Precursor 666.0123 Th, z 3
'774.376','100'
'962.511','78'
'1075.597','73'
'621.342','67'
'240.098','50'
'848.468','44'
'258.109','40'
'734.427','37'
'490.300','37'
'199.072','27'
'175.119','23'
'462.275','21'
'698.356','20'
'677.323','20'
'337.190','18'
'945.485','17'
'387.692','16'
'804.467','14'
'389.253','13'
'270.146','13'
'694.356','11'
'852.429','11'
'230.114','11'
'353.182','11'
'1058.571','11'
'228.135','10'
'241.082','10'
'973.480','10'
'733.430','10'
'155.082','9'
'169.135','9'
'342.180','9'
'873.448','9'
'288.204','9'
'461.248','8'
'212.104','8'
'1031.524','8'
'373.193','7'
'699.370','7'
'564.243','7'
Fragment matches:
mz,ion
774.376,y7+
175.119,y1+
698.356,b6+
677.323,y6+
387.692,y7++
852.429,b8+
873.448,y8+
461.248,y4+
1031.524,y10+
373.193,b3+
699.370,y14++
Suggested sequence: LMQEPVPGISAVPSETNAR (99%)
Mods: none; Error: +2.8 ppm; Matched intensity: 25%; Cleavages seen: 10 of 18; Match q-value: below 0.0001; From protein: Ubiquitin conjugating enzyme E2 (732928, Q1HQ36); Protein positions: 15-33; Taxon: Bombyx mori; Order not shown by the fragments: L1-Q3, E4-P5, P7-G8, S10-A11, S14-E15, T16-A18
Another precursor seems to contribute: EQLNNLMTTLR/2 at m/z 666.85, with b2+ 258.109, y2+ 288.204, y3+ 389.253, y4+ 490.300, y5+ 621.342, y6+ 734.427, y7+ 848.468, y8+ 962.511, y9+ 1075.597

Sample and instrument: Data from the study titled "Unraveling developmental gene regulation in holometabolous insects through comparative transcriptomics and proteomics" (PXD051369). Organism: Bombyx mori. Sample details: material: whole animal; time: pupa, day 3 post-pupation; stage: pupa. The digestion used trypsin. Instrument: Orbitrap Exploris 480, HCD.